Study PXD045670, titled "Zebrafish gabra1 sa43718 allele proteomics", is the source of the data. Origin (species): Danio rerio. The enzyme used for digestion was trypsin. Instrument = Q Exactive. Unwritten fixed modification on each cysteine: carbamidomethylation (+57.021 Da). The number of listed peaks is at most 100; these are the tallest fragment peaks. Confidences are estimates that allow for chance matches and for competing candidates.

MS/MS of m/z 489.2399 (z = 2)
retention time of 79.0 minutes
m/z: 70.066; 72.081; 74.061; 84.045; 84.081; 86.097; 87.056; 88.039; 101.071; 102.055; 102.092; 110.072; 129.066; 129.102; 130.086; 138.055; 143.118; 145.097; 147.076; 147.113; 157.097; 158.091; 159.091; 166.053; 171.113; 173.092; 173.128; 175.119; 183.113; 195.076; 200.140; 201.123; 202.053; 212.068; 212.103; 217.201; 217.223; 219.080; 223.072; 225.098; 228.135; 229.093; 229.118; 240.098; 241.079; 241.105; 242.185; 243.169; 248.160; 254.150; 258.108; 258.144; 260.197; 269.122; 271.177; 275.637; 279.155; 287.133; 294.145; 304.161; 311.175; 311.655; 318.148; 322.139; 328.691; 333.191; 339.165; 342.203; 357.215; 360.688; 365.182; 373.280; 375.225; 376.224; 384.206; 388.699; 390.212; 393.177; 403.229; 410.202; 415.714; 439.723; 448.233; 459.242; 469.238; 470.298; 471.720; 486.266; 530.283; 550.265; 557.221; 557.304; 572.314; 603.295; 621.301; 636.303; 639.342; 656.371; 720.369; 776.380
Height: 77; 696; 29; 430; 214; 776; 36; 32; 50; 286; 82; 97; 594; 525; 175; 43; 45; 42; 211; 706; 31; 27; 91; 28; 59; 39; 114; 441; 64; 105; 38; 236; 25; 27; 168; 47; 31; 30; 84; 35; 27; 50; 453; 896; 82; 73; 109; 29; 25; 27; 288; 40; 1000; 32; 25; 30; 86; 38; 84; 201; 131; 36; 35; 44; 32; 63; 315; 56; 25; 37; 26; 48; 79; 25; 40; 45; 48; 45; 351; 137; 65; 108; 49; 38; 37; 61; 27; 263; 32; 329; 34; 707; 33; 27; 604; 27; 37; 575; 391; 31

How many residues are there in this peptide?
8 residues.

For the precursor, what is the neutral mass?
First m/z − 1.00728, then × 2: 976.465 Da.

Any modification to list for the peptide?
Yes. Modification(s): oxidation on M5.

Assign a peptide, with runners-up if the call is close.
EQVAM(ox)VER (99%)

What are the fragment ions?
72.081: immonium V, 84.045: immonium E-H2O, 101.071: immonium Q, 102.055: a1, 158.091: y1-NH3, 175.119: y1, 240.098: b2-H2O, 241.079: b2-NH3, 258.108: b2, 275.637: y4^2, 287.133: y2-NH3, 304.161: y2, 318.148: int VAM(ox), 328.691: y6-CH4SO^2, 339.165: b3-H2O, 360.688: y6^2, 403.229: y3, 410.202: b4-H2O, 415.714: y7-H2O^2, 486.266: y4-CH4SO, 550.265: y4, 557.304: y5-CH4SO, 603.295: y5-H2O, 621.301: y5, 656.371: y6-CH4SO, 720.369: y6

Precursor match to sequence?
That is an error of +0.5 ppm, since the calculated m/z is 489.2397.

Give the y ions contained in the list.
y1, y2, y3, y4, y5 and y6.

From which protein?
Myosin heavy chain, fast skeletal muscle (zgc:66156, A0AB32TF38), residues 1672 to 1679 (not unique: other genes encoding it, 10).

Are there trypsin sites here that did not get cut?
None.